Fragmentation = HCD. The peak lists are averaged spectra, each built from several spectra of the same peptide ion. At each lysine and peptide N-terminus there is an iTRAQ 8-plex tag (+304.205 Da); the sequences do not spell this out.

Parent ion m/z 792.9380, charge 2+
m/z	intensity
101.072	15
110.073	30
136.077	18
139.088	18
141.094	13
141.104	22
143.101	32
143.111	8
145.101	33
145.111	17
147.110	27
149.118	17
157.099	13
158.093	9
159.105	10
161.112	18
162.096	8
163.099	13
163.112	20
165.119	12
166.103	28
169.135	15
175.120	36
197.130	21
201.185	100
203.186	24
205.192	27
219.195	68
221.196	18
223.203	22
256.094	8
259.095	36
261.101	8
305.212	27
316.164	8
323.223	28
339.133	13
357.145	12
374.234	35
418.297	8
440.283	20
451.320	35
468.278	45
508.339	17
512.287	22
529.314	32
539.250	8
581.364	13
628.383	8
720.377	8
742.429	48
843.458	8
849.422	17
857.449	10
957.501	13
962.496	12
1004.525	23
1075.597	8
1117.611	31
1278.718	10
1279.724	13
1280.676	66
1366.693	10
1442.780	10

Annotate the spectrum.
136.077 imm Y; 158.093 y1-NH3+; 175.120 y1+; 305.212 tag ion; 316.164 y3-NH3+; 440.283 a1+; 468.278 b1+; 512.287 y5-NH3+; 529.314 y5+; 581.364 b2+; 628.383 y6+; 742.429 y7+; 843.458 b4+; 857.449 y8+; 957.501 b5+; 1004.525 y9+; 1117.611 y10+

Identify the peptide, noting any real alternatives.
YLFDNVPVGTR
Reliability: 0.99
Other contenders: none found

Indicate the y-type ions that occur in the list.
y1, y5, y6, y7, y8, y9 and y10.

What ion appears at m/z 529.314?
Ion y5+ is the peak at m/z 529.314: the last 5 residues (PVGTR), charge 1+.

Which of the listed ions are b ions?
b1, b2, b4 and b5.